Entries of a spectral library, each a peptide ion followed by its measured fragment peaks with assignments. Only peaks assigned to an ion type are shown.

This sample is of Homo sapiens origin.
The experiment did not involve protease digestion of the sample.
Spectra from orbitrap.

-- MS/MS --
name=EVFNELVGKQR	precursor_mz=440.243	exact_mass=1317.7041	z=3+
120.081:1000 <immonium F>
943.540:747 <y8+>
488.295:681 <y4+>
587.363:649 <y5+>
1090.602:576 <y9+>
700.448:482 <y6+>
829.490:356 <y7+>
201.124:286 <a2+>
926.500:255 <y8-NH3+>
811.472:241 <y7-H2O+>
1073.578:205 <y9-NH3+>
262.119:156 <internal FN>
244.093:150 <internal NE>
391.162:149 <internal FNE>
357.177:118 <internal NEL>
303.178:88 <y2+>
211.108:69 <b2-H2O+>
175.119:68 <y1+>
102.056:64 <a1+>
431.272:44 <y3+>
504.243:40 <internal FNEL>
215.139:40 <internal EL-CO>
216.098:38 <internal NE-CO>
229.119:38 <b2+>
471.268:30 <y4-NH3+>
243.135:27 <internal EL>
226.082:26 <internal NE-H2O>
234.125:24 <internal FN-CO>
570.337:20 <y5-NH3+>
186.124:15 <internal GK>
601.256:15 <b5-H2O+>
595.336:15 <y10++>
Confidence: 99%